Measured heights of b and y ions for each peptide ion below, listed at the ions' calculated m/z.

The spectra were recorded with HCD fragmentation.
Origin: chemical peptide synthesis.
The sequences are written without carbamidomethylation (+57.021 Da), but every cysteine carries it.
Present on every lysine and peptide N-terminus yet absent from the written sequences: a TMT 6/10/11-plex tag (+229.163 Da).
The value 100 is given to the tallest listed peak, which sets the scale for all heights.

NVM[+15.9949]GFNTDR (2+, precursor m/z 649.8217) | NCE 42
- 175.119 (100.0) "y1"
- 290.146 (17.0) "y2"
- 344.213 (63.0) "b1"
- 391.194 (4.0) "y3"
- 443.282 (25.0) "b2"
- 505.237 (3.0) "y4"
- 590.317 (3.0) "b3"
- 647.338 (3.0) "b4"
- 652.305 (2.0) "y5"
- 709.326 (10.0) "y6"
- 794.407 (1.0) "b5"

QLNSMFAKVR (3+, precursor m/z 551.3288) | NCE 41
- 120.081 (39.0) "imm(F)"
- 175.119 (100.0) "y1"
- 274.187 (9.0) "y2"
- 358.229 (57.0) "b1"
- 425.279 (6.0) "y5++"
- 471.313 (28.0) "b2"
- 534.315 (9.0) "y7++"
- 585.356 (36.0) "b3"
- 591.337 (10.0) "y8++"
- 631.445 (4.0) "y3"
- 647.879 (20.0) "y9++"
- 672.388 (46.0) "b4"
- 689.899 (13.0) "b8++"
- 702.482 (7.0) "y4"
- 803.428 (26.0) "b5"
- 849.551 (13.0) "y5"
- 950.497 (9.0) "b6"
- 980.591 (11.0) "y6"
- 1021.534 (13.0) "b7"
- 1067.623 (11.0) "y7"
- 1181.666 (16.0) "y8"
- 1294.750 (16.0) "y9"

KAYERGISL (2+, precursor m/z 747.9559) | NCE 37
- 132.102 (6.0) "y1"
- 219.134 (32.8) "y2"
- 475.789 (32.8) "b4++"
- 545.341 (100.0) "y5"
- 553.840 (100.0) "b5++"
- 582.351 (40.3) "b6++"
- 587.428 (50.7) "b1"
- 638.893 (47.8) "b7++"
- 658.465 (14.9) "b2"
- 674.383 (40.3) "y6"
- 682.409 (80.6) "b8++"
- 821.529 (13.4) "b3"
- 837.446 (13.4) "y7"
- 908.484 (46.3) "y8"
- 950.571 (29.9) "b4"

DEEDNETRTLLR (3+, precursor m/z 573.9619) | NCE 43
- 175.119 (100.0) "y1"
- 288.203 (15.0) "y2"
- 329.722 (3.0) "y5++"
- 345.197 (28.0) "b1"
- 380.245 (48.0) "y6++"
- 401.287 (14.0) "y3"
- 444.767 (2.0) "y7++"
- 474.240 (31.0) "b2"
- 501.788 (42.0) "y8++"
- 502.335 (24.0) "y4"
- 559.302 (7.0) "y9++"
- 603.282 (21.0) "b3"
- 609.775 (9.0) "b8++"
- 623.823 (4.0) "y10++"
- 660.299 (6.0) "b9++"
- 688.344 (9.0) "y11++"
- 716.841 (5.0) "b10++"
- 718.309 (42.0) "b4"
- 773.383 (5.0) "b11++"
- 832.352 (12.0) "b5"
- 961.395 (5.0) "b6"
- 1062.443 (1.0) "b7"

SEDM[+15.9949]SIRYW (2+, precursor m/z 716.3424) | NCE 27
- 205.097 (8.0) "y1"
- 317.202 (6.0) "b1"
- 368.160 (14.0) "y2"
- 446.245 (12.0) "b2"
- 524.262 (6.0) "y3"
- 532.766 (43.0) "b7++"
- 561.272 (100.0) "b3"
- 614.297 (19.0) "b8++"
- 637.346 (8.0) "y4"
- 724.378 (10.0) "y5"
- 795.339 (11.0) "b5"
- 871.413 (57.0) "y6"
- 908.423 (11.0) "b6"
- 986.440 (8.0) "y7"
- 1115.483 (5.0) "y8"

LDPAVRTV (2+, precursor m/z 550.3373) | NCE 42
- 118.086 (2.0) "y1"
- 219.134 (6.0) "y2"
- 343.254 (14.0) "b1"
- 375.235 (3.0) "y3"
- 441.274 (4.0) "b6++"
- 458.281 (92.0) "b2"
- 474.303 (2.0) "y4"
- 491.798 (1.0) "b7++"
- 545.341 (3.0) "y5"
- 555.334 (8.0) "b3"
- 626.371 (29.0) "b4"
- 642.393 (100.0) "y6"
- 725.440 (6.0) "b5"
- 757.420 (2.0) "y7"

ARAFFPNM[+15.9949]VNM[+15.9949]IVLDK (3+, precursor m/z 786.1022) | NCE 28
- 376.276 (66.7) "y1"
- 491.303 (66.7) "y2"
- 590.810 (33.3) "b8++"
- 604.387 (100.0) "y3"
- 640.345 (33.3) "b9++"
- 697.366 (66.7) "b10++"
- 703.455 (100.0) "y4"
- 770.884 (66.7) "b11++"
- 816.539 (33.3) "y5"
- 827.426 (33.3) "b12++"
- 876.960 (33.3) "b13++"

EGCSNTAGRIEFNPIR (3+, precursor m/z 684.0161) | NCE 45
- 175.119 (100.0) "y1"
- 288.203 (5.0) "y2"
- 359.213 (28.0) "b1"
- 385.256 (17.0) "y3"
- 416.234 (13.0) "b2"
- 499.299 (7.0) "y4"
- 576.265 (23.0) "b3"
- 581.777 (11.0) "b9++"
- 638.319 (4.0) "b10++"
- 646.367 (18.0) "y5"
- 663.297 (13.0) "b4"
- 702.841 (24.0) "b11++"
- 775.410 (18.0) "y6"
- 776.375 (11.0) "b12++"
- 777.340 (23.0) "b5"
- 833.396 (16.0) "b13++"
- 846.418 (5.0) "y15++"
- 878.388 (9.0) "b6"
- 888.494 (13.0) "y7"
- 949.425 (6.0) "b7"
- 1006.446 (5.0) "b8"

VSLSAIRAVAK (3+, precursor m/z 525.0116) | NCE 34
- 329.239 (28.0) "b1"
- 376.276 (32.0) "y1"
- 387.263 (5.0) "y5++"
- 416.271 (7.0) "b2"
- 447.313 (80.0) "y2"
- 478.808 (76.0) "b7++"
- 514.327 (14.0) "b8++"
- 522.840 (9.0) "y8++"
- 529.355 (9.0) "b3"
- 546.381 (36.0) "y3"
- 563.861 (5.0) "b9++"
- 579.382 (12.0) "y9++"
- 599.379 (12.0) "b10++"
- 616.387 (21.0) "b4"
- 617.418 (63.0) "y4"
- 622.898 (100.0) "y10++"
- 687.424 (64.0) "b5"
- 800.508 (11.0) "b6"

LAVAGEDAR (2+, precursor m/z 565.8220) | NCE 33
- 175.119 (10.0) "y1"
- 246.156 (100.0) "y2"
- 343.254 (12.0) "b1"
- 361.183 (5.0) "y3"
- 414.291 (13.0) "b2"
- 513.360 (15.0) "b3"
- 547.247 (2.0) "y5"
- 584.397 (9.0) "b4"
- 618.284 (4.0) "y6"
- 641.418 (4.0) "b5"
- 717.353 (5.0) "y7"
- 770.461 (8.0) "b6"
- 788.390 (13.0) "y8"
- 885.488 (65.0) "b7"
- 956.525 (4.0) "b8"

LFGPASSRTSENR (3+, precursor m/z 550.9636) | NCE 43
- 175.119 (49.0) "y1"
- 289.162 (64.0) "y2"
- 343.254 (43.0) "b1"
- 381.696 (2.0) "y6++"
- 418.204 (4.0) "y3"
- 425.212 (3.0) "y7++"
- 468.728 (2.0) "y8++"
- 490.323 (25.0) "b2"
- 504.247 (1.0) "y9++"
- 505.237 (15.0) "y4"
- 523.303 (3.0) "b8++"
- 547.344 (100.0) "b3"
- 552.773 (5.0) "y10++"
- 581.284 (8.0) "y11++"
- 606.284 (22.0) "y5"
- 617.343 (2.0) "b10++"
- 644.397 (1.0) "b4"
- 654.818 (13.0) "y12++"
- 681.864 (5.0) "b11++"
- 715.434 (10.0) "b5"
- 738.886 (7.0) "b12++"
- 802.466 (3.0) "b6"
- 889.498 (1.0) "b7"
- 1161.561 (1.0) "y11"

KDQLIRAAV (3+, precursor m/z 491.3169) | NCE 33
- 118.086 (6.0) "y1"
- 189.123 (5.0) "y2"
- 294.218 (7.0) "b1++"
- 351.731 (100.0) "b2++"
- 415.760 (13.0) "b3++"
- 416.262 (6.0) "y4"
- 472.302 (27.0) "b4++"
- 528.845 (11.0) "b5++"
- 529.346 (9.0) "y5"
- 642.430 (3.0) "y6"
- 770.488 (19.0) "y7"
- 885.515 (2.0) "y8"

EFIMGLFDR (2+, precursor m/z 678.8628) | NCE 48
- 175.119 (100.0) "y1"
- 290.146 (7.0) "y2"
- 359.213 (66.0) "b1"
- 437.214 (4.0) "y3"
- 506.281 (54.0) "b2"
- 550.298 (2.0) "y4"
- 607.320 (4.0) "y5"
- 619.365 (30.0) "b3"
- 738.360 (4.0) "y6"
- 750.406 (10.0) "b4"
- 807.427 (14.0) "b5"
- 851.444 (2.0) "y7"
- 998.513 (2.0) "y8"

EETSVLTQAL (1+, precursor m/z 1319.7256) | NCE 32
- 359.213 (15.0) "b1"
- 488.255 (27.0) "b2"
- 589.303 (25.0) "b3"
- 676.335 (76.0) "b4"
- 775.404 (100.0) "b5"
- 888.488 (93.0) "b6"
- 961.520 (5.0) "y9"
- 989.535 (40.0) "b7"
- 1117.594 (35.0) "b8"
- 1188.631 (26.0) "b9"